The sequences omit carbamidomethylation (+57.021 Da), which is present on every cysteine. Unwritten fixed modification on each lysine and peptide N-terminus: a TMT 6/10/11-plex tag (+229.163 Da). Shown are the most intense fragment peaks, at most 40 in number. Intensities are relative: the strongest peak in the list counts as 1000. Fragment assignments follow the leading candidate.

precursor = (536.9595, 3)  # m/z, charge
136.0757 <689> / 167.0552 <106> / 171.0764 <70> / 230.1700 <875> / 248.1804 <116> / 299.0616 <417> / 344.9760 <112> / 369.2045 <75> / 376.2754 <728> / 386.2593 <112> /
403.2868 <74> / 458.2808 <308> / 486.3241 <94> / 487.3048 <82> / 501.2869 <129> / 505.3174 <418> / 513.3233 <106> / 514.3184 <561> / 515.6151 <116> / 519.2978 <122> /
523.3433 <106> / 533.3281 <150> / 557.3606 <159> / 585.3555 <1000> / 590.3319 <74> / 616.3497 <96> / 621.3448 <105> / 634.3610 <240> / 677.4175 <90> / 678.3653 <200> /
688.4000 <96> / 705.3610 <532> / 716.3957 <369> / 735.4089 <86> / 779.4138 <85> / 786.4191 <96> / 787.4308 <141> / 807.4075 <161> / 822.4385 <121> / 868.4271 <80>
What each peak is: cleaved tag (230.17); y1 (376.28); b2 (386.26); a3 (486.32); y2-18 (487.30); y2 (505.32); b3 (514.32); a4 (557.36); b4 (585.36); y3-18 (616.35); y3 (634.36); a5 (688.40); b5 (716.40); y4 (735.41); b6 (787.43); y5 (822.44)
Possible identities:
- VGQAMASTEEK (prob. 99%)
Chemical formula: C62[13C]8H119N15[15N]2O23S
Precursor error: -1.7 ppm
Matched intensity: 56%
Cleavages seen: 9 of 10
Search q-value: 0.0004
Protein match: Dolichyl-diphosphooligosaccharide--protein glycosyltransferase subunit STT3A (STT3A, P46977)
Position in protein: 555-565
Precursor neutral mass: 1607.857 Da
Residues the ladder does not order: V1-G2

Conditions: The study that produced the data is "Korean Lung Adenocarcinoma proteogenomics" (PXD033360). The biological source of the sample is Homo sapiens. Experimental condition: material: lung tissue; clinical group: never-smoker lung adenocarcinoma without EGFR or ALK alteration; extract: tryptic peptides, high-pH reversed-phase fraction, global proteome; fraction: 11. Cleavage enzyme: trypsin. The instrument in this experiment was Q Exactive; ions were fragmented by HCD.